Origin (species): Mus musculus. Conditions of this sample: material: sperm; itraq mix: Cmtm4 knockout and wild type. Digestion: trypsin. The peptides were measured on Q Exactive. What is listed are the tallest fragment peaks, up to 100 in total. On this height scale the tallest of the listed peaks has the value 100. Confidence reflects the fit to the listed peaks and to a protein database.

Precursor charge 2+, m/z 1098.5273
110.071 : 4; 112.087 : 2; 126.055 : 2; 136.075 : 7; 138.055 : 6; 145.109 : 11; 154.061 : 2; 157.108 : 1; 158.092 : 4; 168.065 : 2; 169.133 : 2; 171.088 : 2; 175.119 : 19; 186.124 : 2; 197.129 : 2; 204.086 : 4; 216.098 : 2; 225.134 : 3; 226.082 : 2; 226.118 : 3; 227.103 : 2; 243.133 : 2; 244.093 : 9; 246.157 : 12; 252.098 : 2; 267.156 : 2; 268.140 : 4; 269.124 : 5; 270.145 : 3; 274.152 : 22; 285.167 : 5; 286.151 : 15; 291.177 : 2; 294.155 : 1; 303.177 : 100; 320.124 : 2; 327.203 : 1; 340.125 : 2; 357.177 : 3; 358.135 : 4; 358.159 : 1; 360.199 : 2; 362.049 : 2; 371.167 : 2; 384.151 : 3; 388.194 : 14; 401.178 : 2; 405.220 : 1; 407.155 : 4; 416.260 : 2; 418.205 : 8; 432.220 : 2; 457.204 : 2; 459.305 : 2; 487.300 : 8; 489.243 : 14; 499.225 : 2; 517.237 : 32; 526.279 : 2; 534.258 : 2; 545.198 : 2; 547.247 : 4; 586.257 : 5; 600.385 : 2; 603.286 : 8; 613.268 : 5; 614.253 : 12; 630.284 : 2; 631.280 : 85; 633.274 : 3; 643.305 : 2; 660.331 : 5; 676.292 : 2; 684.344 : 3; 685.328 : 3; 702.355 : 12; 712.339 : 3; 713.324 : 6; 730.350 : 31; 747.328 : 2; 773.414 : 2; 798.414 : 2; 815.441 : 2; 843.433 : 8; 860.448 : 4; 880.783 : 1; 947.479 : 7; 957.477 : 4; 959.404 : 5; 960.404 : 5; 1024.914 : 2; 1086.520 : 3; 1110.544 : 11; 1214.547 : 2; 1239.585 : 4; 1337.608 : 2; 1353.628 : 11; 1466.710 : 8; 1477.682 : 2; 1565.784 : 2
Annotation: {"R-NH3 immonium": 112.09, "Y immonium": 136.08, "tag ion": 145.11, "y1-H2O+": 157.11, "y1-NH3+": 158.09, "y1+": 175.12, "internal NE-CO": 216.10, "internal NE-H2O": 226.08, "internal LE": 243.13, "internal NE": 244.09, "a1+": 246.16, "b1+": 274.15, "y2-H2O+": 285.17, "y2-NH3+": 286.15, "y2+": 303.18, "internal NVI": 327.20, "internal NEN-H2O": 340.13, "internal INE": 357.18, "internal NEN": 358.14, "internal LED": 358.16, "a2+": 360.20, "b2-NH3+": 371.17, "b2+": 388.19, "y3-NH3+": 401.18, "internal NEY": 407.16, "y3+": 418.21, "internal NENV": 457.20, "a3+": 489.24, "b3-H2O+": 499.23, "b3+": 517.24, "y4+": 547.25, "a4+": 603.29, "b4-H2O+": 613.27, "b4-NH3+": 614.25, "b4+": 631.28, "y5-NH3+": 643.31, "y5+": 660.33, "a5+": 702.36, "b5-H2O+": 712.34, "b5-NH3+": 713.32, "b5+": 730.35, "y6+": 773.41, "a6+": 815.44, "b6+": 843.43, "y7+": 860.45, "y8+": 947.48, "b7+": 957.48, "b8+": 1086.52, "y9+": 1110.54, "y10+": 1239.59, "y11+": 1353.63, "y12+": 1466.71, "y13+": 1565.78}
First choice: [iTRAQ4plex]-ENENVINEYSSILEDQR, 99%
Modified residues: an iTRAQ 4-plex tag on the N-terminus; Precursor mass error: -2.9 ppm; Intensity explained: 82%; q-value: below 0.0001; Protein match: Fibrinogen beta chain (Fgb, Q8K0E8); Species: Mus musculus; Precursor neutral mass: 2195.040 Da; Stretches of unproven order: none